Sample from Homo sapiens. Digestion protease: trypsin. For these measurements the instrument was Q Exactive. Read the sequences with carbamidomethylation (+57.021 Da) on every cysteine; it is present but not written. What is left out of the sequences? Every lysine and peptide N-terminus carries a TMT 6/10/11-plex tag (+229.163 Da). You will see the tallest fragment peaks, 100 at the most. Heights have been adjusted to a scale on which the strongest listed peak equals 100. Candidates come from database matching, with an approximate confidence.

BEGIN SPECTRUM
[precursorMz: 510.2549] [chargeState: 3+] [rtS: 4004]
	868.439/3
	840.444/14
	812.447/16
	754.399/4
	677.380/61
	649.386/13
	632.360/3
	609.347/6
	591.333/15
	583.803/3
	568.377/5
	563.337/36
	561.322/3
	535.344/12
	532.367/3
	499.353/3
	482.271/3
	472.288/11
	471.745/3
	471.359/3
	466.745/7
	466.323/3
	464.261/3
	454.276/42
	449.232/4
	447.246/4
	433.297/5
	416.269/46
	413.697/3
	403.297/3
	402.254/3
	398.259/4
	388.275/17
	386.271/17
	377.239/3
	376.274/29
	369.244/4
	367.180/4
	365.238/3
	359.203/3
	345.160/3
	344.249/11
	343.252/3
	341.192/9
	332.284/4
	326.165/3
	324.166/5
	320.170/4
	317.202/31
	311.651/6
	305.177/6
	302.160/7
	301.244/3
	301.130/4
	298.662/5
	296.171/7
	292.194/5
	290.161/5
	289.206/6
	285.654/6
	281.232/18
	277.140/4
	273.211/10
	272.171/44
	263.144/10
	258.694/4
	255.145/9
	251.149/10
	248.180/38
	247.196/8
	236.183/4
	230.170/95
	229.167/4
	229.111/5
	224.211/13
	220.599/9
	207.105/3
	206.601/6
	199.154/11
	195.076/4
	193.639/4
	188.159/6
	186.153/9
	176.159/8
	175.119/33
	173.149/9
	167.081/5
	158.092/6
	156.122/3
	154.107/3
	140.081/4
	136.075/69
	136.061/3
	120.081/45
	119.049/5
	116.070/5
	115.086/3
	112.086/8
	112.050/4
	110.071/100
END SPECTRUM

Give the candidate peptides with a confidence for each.
SVFNYHLS(+79.97)PR (confidence 99%)

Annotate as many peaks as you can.
110.071 H immonium, 112.086 R-NH3 immonium, 120.081 F immonium, 136.075 Y immonium, 158.092 y1-NH3+, 175.119 y1+, 230.170 cleaved tag, 251.149 HL internal, 255.145 y2-NH3+, 272.171 y2+, 289.206 a1+, 296.171 y5-H3PO4++, 301.130 YH internal, 317.202 b1+, 341.192 y3-H3PO4+, 345.160 y5++, 388.275 a2+, 398.259 b2-H2O+, 416.269 b2+, 454.276 y4-H3PO4+, 535.344 a3+, 563.337 b3+, 591.333 y5-H3PO4+, 649.386 a4+, 677.380 b4+, 754.399 y6-H3PO4+, 812.447 a5+, 840.444 b5+, 868.439 y7-H3PO4+

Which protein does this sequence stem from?
ETS translocation variant 3 (ETV3, P41162), residues 308 to 317.

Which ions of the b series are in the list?
b1, b2, b3, b4 and b5.

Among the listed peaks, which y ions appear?
y1, y2 and y5.

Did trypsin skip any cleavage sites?
The peptide contains none.